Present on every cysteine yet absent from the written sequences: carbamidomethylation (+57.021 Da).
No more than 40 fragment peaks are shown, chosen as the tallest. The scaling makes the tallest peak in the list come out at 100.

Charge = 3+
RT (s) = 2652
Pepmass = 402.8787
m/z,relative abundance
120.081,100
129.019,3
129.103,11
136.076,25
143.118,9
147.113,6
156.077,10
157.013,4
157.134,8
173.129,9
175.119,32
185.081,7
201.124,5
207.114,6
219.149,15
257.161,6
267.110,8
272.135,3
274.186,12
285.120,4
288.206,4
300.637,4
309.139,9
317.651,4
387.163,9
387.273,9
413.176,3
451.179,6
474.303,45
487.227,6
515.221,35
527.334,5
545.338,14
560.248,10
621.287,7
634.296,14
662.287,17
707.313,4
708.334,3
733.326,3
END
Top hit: DRDQFASLVR 0.99
Mods: none
Elemental formula: C51H83N17O17
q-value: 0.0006
Neutral mass: 1205.614 Da
Stretches of unproven order: D1-R2
Marked peaks:
  175.119 y1
  274.186 y2
  387.273 y3
  474.303 y4
  545.338 y5
  272.135 b2
  387.163 b3
  515.221 b4
  662.287 b5
  733.326 b6
  257.161 y2-NH3
  527.334 y5-H2O
  185.081 b3-H2O^2
  487.227 a4
  634.296 a5
  173.129 SL-CO internal
  201.124 SL internal
  120.081 imm(F)

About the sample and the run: The protein sample was treated with trypsin for digestion. The mass spectrometer used for acquisition was Q Exactive HF.